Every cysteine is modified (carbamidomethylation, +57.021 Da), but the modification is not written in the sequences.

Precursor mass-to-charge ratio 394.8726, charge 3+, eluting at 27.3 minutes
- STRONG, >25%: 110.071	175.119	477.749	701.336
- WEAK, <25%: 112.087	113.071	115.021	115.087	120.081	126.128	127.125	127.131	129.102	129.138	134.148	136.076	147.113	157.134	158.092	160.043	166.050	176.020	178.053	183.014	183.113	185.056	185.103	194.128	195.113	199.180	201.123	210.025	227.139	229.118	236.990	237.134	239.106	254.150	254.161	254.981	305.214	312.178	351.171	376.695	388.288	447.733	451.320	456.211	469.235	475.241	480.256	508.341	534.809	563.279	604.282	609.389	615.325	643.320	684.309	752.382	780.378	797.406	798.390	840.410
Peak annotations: {"imm H": 110.071, "imm R-NH3": 112.087, "imm Y": 136.076, "y(1)-NH3": 158.092, "y(1)": 175.119, "a(2)": 201.123, "b(2)": 229.118, "int(PR)": 254.161, "y(2)": 312.178, "y(5) 2+": 351.171, "y(7)-NH3 2+": 469.235, "y(3)": 475.241, "y(7) 2+": 477.749, "int(PRPE)": 480.256, "y(4)": 604.282, "int(PRPEY)": 643.320, "y(5)-NH3": 684.309, "y(5)": 701.336, "int(PRPEYH)": 780.378, "y(6)-NH3": 840.410}
Top hit: LDPRPEYHR (confidence 99%)
Modifications: none | Chemical formula: C52H79N17O15 | Monoisotopic mass: 1181.5942 Da | Precursor mass error: +1.5 ppm | Bonds covered: 6 of 8 | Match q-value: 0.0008 | Species: Mus musculus

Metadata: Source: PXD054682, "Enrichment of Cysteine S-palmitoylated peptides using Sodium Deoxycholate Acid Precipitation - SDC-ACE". Organisms in this study: Acyrthosiphon pisum and Mus musculus. Sample details: material: tissue membrane protein fraction (pooled TMT mix of six tissues); tmt channels: kidney, heart, brain, liver, brown adipose tissue, white adipose tissue (2 replicates each), tissue mixture; extract: SDC-ACE enriched de-palmitoylated peptides; method: TMTpro labelling, high pH RP fractionation, Orbitrap Exploris 480, HCD; fraction: high pH fraction 03. Proteolysis was carried out with trypsin. The spectra were recorded with HCD fragmentation.